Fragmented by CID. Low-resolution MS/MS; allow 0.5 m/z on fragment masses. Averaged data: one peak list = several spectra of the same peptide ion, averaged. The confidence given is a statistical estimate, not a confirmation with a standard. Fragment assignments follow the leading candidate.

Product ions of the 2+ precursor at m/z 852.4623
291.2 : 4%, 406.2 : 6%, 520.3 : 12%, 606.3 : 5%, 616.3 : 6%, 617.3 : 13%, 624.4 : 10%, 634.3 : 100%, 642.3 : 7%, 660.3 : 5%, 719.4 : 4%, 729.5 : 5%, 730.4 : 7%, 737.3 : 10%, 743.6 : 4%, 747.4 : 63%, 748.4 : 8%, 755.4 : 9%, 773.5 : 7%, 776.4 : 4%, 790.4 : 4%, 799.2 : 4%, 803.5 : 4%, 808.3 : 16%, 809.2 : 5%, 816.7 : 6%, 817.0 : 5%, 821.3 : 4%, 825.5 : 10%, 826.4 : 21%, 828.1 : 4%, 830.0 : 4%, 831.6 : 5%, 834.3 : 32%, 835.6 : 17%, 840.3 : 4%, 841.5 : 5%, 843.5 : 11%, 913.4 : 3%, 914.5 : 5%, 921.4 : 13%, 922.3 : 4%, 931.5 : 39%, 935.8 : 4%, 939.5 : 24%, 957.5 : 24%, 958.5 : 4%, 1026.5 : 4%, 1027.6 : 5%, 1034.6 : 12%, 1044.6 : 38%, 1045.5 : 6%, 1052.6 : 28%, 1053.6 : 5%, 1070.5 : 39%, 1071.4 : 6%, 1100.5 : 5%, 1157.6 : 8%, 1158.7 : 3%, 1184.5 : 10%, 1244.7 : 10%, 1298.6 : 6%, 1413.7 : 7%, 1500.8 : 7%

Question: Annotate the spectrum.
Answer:
291.2,y3
406.2,y4
520.3,y5
616.3,y6-H2O
617.3,y6-NH3
634.3,y6
642.3,b7-H2O
660.3,b7
730.4,y7-NH3
747.4,y7
748.4,y7 iso1
755.4,b8-H2O
773.5,b8
826.4,b9-H2O
843.5,precursor-H2O²⁺
913.4,y9-H2O
914.5,y9-NH3
931.5,y9
939.5,b10-H2O
957.5,b10
958.5,b10 iso1
1026.5,y10-H2O
1027.6,y10-NH3
1044.6,y10
1045.5,y10 iso1
1052.6,b11-H2O
1053.6,b11-H2O iso1
1070.5,b11
1071.4,b11 iso1
1157.6,y11
1158.7,y11 iso1
1244.7,y12
1413.7,b14
1500.8,b15

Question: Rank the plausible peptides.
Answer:
#1 VTTSASIIAILNNDSGK [99%]

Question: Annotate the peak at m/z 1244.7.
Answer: It is y12 at m/z 1244.7: the last 12 residues (SIIAILNNDSGK), charge 1+.

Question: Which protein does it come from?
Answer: Fatty acid synthase subunit beta (fas1, Q9UUG0), residues 1380 to 1396.

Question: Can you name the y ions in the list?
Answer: y3, y4, y5, y6, y7, y9, y10, y11 and y12.

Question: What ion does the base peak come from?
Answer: The peak at m/z 634.3 is y6: the last 6 residues (NNDSGK), charge 1+.